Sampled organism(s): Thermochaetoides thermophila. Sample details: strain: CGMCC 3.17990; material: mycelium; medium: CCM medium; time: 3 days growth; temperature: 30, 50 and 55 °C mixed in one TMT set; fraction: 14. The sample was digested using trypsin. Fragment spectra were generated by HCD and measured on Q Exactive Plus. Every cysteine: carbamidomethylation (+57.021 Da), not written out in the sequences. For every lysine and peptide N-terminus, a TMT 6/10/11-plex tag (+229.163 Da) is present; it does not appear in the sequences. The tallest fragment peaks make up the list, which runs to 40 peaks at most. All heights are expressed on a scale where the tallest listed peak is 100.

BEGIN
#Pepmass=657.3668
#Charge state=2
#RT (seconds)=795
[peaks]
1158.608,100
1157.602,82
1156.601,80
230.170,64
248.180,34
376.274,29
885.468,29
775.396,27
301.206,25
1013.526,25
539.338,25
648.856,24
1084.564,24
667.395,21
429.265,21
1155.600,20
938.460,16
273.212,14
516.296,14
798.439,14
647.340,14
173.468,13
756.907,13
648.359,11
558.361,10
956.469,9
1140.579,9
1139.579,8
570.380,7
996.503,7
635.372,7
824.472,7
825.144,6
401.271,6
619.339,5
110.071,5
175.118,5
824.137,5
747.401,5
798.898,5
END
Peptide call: AQSMQYK (high, 99%)
PTMs: only the fixed ones
Mass error: -1.9 ppm
Explained intensity: 47%
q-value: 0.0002
Protein: Bud site selection protein (CTHT_0035890, G0S724)
Location: 560-566
Neutral mass: 1312.719 Da
Stretches of unproven order: none
Peak assignments: 376.27 is y1, 539.34 is y2, 667.40 is y3, 798.44 is y4, 885.47 is y5, 1013.53 is y6, 301.21 is b1, 429.27 is b2, 516.30 is b3, 647.34 is b4, 775.40 is b5, 938.46 is b6, 996.50 is y6-17, 273.21 is a1, 401.27 is a2, 619.34 is a4, 747.40 is a5, 648.36 is precursor-18^2, 648.86 is precursor-17^2, 230.17 is tag ion